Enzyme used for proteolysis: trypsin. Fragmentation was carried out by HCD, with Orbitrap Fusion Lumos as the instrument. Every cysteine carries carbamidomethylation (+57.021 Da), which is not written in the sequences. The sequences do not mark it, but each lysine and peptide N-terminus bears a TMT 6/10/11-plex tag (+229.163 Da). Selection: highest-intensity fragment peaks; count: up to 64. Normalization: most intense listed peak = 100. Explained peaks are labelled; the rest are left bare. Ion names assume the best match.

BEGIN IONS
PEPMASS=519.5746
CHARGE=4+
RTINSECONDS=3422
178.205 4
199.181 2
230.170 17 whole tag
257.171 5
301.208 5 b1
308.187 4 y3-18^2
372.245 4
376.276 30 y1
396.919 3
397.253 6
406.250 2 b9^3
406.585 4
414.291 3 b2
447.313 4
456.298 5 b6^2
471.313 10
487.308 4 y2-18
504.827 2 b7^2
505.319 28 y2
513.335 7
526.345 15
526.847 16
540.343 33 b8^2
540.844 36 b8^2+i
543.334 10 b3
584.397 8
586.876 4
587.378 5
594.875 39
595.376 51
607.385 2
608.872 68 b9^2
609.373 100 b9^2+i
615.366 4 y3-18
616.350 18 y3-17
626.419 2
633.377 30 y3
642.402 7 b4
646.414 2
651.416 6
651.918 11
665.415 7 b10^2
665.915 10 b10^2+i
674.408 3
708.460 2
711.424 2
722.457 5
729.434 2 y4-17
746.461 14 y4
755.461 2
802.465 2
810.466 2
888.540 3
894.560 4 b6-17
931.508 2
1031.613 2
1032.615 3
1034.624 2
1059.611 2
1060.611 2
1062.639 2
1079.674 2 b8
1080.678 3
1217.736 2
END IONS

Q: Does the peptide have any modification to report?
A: None.

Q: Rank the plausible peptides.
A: ALEVIRPAHILQEK (prob. 99%)

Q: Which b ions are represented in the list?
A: b1, b2, b3, b4, b6, b7, b8, b9 and b10.

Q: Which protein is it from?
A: Eukaryotic translation initiation factor 3 subunit A (Eif3a, P23116), residues 533 to 546.

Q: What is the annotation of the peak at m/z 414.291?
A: At m/z 414.291: b2, corresponding to the first 2 residues (AL), charge 1+.